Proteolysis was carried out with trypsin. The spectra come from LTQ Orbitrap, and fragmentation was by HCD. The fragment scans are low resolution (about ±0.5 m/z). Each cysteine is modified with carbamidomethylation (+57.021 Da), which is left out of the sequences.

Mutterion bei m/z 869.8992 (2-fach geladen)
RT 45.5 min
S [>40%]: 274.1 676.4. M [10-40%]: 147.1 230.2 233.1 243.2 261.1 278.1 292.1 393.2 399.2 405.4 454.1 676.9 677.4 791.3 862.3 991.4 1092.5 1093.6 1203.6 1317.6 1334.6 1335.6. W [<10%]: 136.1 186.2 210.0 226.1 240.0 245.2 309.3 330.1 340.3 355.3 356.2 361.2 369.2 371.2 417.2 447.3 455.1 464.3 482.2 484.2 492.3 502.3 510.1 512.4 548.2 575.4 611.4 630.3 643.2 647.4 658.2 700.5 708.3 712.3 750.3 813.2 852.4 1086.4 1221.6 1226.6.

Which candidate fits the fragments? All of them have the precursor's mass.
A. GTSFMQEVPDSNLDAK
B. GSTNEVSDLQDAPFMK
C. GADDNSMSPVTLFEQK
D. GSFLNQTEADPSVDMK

GSFLNQTEADPSVDMK, option D. Tally of matched b and y ions: 5 for A, 3 for B, 2 for C and 13 for D.

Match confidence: 99%
Peak identities: 147.1 is y1 | 261.1 is y2-NH3 | 274.1 is b3-H2O | 278.1 is y2 | 292.1 is b3 | 393.2 is y3 | 405.4 is b4 | 492.3 is y4 | 502.3 is b5-NH3 | 630.3 is b6-NH3 | 647.4 is b6 | 676.4 is y6 | 791.3 is y7 | 862.3 is y8 | 991.4 is y9 | 1092.5 is y10 | 1093.6 is y10 iso1 | 1203.6 is y11-NH3 | 1317.6 is y12-NH3 | 1334.6 is y12 | 1335.6 is y12 iso1